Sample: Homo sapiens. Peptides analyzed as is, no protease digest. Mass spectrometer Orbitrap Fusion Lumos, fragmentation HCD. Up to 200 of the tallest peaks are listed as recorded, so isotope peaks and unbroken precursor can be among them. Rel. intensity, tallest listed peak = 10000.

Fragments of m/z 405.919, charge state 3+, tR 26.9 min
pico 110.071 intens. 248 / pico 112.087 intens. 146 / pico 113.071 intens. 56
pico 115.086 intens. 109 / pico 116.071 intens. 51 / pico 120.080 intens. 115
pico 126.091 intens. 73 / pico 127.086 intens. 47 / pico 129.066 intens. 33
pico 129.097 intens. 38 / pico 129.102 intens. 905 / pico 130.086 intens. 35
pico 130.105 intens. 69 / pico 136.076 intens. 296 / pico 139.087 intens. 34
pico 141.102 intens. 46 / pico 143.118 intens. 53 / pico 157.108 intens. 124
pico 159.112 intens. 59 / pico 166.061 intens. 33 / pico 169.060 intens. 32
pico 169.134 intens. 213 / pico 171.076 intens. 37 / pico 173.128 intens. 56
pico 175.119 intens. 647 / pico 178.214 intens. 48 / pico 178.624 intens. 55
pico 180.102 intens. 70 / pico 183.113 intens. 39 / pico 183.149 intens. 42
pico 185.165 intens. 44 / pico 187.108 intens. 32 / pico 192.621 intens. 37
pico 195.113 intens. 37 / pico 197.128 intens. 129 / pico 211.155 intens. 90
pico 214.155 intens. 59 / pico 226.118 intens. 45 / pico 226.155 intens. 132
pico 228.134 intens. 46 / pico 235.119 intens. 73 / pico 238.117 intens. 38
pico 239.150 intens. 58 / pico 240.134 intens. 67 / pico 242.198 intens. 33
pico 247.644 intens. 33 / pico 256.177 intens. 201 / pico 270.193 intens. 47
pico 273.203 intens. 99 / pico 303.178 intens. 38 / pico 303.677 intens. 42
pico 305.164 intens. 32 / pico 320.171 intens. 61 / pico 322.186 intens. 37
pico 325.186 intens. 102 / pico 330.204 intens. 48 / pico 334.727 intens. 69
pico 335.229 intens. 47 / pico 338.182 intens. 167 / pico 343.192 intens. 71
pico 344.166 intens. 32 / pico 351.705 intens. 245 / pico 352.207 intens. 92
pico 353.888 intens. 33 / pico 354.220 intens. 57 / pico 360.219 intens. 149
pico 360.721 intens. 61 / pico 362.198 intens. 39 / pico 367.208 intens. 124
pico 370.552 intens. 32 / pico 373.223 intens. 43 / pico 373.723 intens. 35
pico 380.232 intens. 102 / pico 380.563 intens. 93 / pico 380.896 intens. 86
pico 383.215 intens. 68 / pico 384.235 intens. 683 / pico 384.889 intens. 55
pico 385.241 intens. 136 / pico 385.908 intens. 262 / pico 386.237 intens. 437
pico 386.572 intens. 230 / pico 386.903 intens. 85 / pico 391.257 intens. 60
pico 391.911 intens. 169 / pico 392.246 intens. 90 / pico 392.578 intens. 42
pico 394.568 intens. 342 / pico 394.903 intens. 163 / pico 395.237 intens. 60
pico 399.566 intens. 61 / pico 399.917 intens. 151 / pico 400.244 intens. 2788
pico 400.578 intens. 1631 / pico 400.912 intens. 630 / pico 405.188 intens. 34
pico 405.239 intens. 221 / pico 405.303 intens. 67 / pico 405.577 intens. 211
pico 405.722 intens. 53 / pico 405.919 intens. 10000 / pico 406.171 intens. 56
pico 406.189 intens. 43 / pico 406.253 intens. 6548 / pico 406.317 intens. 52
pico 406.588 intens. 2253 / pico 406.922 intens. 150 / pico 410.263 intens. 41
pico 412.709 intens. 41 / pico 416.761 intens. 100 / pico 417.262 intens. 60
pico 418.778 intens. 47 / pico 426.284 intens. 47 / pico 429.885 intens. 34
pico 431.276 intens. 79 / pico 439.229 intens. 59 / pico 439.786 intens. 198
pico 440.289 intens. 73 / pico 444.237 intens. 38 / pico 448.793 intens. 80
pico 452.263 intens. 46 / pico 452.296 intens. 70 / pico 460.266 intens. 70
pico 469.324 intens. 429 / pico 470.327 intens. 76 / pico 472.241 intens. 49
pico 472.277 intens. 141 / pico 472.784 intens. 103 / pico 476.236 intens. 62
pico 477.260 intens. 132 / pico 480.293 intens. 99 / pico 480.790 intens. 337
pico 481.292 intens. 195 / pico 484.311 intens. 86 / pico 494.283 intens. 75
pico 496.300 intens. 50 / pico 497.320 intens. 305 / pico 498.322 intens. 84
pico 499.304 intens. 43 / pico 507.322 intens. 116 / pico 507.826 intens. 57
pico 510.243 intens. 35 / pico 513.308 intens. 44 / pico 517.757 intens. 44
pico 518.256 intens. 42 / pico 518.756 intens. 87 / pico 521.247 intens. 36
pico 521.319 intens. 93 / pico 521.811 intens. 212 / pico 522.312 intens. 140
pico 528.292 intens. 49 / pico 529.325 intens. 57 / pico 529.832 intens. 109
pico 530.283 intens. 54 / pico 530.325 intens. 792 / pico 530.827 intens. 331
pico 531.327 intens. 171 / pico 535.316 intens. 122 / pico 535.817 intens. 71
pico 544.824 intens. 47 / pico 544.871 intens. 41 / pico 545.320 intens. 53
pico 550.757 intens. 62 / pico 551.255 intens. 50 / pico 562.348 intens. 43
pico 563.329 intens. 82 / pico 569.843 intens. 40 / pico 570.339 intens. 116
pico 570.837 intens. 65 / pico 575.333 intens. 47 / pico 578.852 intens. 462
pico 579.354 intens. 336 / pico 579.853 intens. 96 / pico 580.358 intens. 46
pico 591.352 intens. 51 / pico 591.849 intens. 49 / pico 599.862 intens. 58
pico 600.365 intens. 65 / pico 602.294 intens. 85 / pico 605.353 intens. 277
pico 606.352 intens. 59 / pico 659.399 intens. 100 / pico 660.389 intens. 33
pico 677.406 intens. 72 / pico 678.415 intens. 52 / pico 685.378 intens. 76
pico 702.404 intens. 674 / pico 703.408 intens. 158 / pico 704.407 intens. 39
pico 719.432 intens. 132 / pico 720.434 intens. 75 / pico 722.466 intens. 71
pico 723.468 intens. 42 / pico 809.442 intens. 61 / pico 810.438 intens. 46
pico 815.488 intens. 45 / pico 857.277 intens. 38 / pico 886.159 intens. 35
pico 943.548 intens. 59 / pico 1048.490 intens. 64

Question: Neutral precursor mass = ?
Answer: 1214.735 Da, where the mass equals 3 times (m/z − 1.00728).

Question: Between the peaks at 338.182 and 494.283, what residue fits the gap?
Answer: The difference is 156.101, which corresponds to arginine (R), residue mass 156.101.

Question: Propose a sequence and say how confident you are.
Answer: RVQLPKRYR 0.99

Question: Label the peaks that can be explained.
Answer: 175.119 y1; 338.182 y2; 494.283 y3; 247.644 y3++; 719.432 y5; 360.219 y5++; 416.761 y6++; 480.790 y7++; 530.325 y8++; 353.888 y8+++; 256.177 b2; 384.235 b3; 192.621 b3++; 497.320 b4; 722.466 b6; 439.786 b7++; 521.319 b8++; 157.108 y1-H2O; 320.171 y2-H2O; 477.260 y3-NH3; 605.353 y4-NH3; 303.178 y4-NH3++; 702.404 y5-NH3; 351.705 y5-NH3++; 815.488 y6-NH3; 943.548 y7-NH3; 472.277 y7-NH3++; 521.811 y8-NH3++; 239.150 b2-NH3; 120.080 b2-NH3++; 367.208 b3-NH3; 480.293 b4-NH3; 431.276 b7-NH3++; 469.324 a4; 399.917 precursor-H2O+++; 400.244 precursor-NH3+++; 405.919 precursor+++; 226.155 internal-PK; 228.134 internal-VQ; 545.320 internal-PKRY; 112.087 imm(R-NH3); 136.076 imm(Y); 352.207 y5-NH3++ isotope; 360.721 y5++ isotope; 385.241 b3 isotope; 400.578 precursor-NH3+++ isotope; 400.912 precursor-NH3+++ 2nd isotope; 406.253 precursor+++ isotope; 406.588 precursor+++ 2nd isotope; 406.922 precursor+++ 3rd isotope; 417.262 y6++ isotope; 440.289 b7++ isotope; 470.327 a4 isotope; 481.292 y7++ isotope; 498.322 b4 isotope; 522.312 y8-NH3++ isotope; 530.827 y8++ isotope; 531.327 y8++ 2nd isotope; 606.352 y4-NH3 isotope; 703.408 y5-NH3 isotope; 704.407 y5-NH3 2nd isotope; 720.434 y5 isotope; 723.468 b6 isotope